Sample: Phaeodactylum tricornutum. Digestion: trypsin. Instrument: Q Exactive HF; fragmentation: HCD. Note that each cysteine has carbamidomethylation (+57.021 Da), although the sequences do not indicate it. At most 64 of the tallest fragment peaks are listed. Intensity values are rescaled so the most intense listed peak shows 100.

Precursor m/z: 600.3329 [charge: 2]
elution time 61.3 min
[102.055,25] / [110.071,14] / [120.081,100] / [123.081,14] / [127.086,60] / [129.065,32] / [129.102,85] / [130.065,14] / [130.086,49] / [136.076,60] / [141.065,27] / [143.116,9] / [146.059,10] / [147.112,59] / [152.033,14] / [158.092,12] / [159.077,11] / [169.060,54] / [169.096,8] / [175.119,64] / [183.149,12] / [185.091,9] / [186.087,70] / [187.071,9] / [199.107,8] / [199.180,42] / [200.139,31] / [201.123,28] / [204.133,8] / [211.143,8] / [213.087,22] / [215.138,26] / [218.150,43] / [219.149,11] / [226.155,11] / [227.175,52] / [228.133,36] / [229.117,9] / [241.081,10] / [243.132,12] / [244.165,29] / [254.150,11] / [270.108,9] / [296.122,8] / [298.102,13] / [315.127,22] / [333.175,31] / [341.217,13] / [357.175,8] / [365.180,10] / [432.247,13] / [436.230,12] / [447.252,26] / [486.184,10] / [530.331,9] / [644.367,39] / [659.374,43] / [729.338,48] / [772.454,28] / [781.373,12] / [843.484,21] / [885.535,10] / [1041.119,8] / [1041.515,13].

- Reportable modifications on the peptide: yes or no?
  None to report.

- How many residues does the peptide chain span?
  Length: 11 residues.

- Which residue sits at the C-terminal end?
  Lysine, written K.

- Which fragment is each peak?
  147.112 -> y1 +K; 218.150 -> y2 +A; 333.175 -> y3 +D; 432.247 -> y4 +V; 659.374 -> y6 +NI; 772.454 -> y7 +L; 885.535 -> y8 +L; 186.087 -> b2 +GQ; 315.127 -> b3 +E; 129.102 -> y1-H2O; 130.086 -> y1-NH3; 200.139 -> y2-H2O; 201.123 -> y2-NH3; 169.060 -> b2-NH3; 298.102 -> b3-NH3; 158.092 -> a2; 341.217 -> int(LLN); 102.055 -> immonium E

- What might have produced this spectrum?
  GQELLNIVDAK
Confidence in the match: 99%

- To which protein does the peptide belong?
  D-isomer specific 2-hydroxyacid dehydrogenase NAD-binding domain-containing protein (PHATRDRAFT_26077, B7FTZ9), residues 397 to 407.